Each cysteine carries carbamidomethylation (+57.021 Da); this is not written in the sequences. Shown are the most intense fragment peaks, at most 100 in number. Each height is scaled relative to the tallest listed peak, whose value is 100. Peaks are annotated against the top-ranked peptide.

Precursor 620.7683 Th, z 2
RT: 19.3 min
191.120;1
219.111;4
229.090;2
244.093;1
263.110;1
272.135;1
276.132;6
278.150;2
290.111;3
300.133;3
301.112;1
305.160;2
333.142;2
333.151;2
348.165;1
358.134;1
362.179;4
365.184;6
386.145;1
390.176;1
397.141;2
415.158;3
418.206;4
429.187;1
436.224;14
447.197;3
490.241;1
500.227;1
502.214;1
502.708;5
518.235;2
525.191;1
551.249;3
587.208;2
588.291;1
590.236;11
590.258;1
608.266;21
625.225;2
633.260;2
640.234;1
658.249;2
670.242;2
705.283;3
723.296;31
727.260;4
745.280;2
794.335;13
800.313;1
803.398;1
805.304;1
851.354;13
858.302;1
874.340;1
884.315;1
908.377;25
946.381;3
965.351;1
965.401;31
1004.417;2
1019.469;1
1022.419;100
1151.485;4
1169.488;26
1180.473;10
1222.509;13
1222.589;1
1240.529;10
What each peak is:
y2: 278.150
y3: 365.184
y4: 436.224
y5: 551.249
y6: 608.266
y7: 723.296
y8: 794.335
y9: 851.354
y10: 908.377
y11: 965.401
y12: 1022.419
y13: 1169.488
b2: 219.111
b3: 276.132
b4: 333.151
b5: 390.176
b6: 447.197
b7: 518.235
b8: 633.260
b10: 805.304
y4-H2O: 418.206
y6-H2O: 590.258
y7-H2O: 705.283
y12-H2O: 1004.417
y12-H2O++: 502.708
y13-H2O: 1151.485
b6-H2O: 429.187
b7-H2O: 500.227
a2: 191.120
a4: 305.160
a5: 362.179
a7: 490.241
p: 1240.529
int. GAD: 244.093
int. GGAD: 301.112
Peptide: AFGGGGADGDASMK, confident
Calculated monoisotopic mass: 1239.5190 Da
Precursor mass error: +2.5 ppm
Backbone bonds with an ion: 12 of 13
Protein match: Pyruvate, phosphate dikinase (CCNA_01538, A0A0H3C7L8)
Protein's organism: Caulobacter vibrioides
Precursor neutral mass: 1239.522 Da
Termini: one end was not made by the enzyme
Order not shown by the fragments: M13-K14

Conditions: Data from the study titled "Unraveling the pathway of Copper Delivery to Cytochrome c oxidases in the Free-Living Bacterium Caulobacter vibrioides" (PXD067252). Organism of origin: Caulobacter vibrioides NA1000. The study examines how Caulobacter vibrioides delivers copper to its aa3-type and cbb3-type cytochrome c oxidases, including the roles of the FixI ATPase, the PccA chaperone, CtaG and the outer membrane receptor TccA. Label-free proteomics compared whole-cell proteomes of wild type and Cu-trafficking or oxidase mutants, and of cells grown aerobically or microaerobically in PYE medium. Sample details: strain: NA1000; material: whole cells. Proteins were proteolysed with trypsin. The instrument used was timsTOF Pro.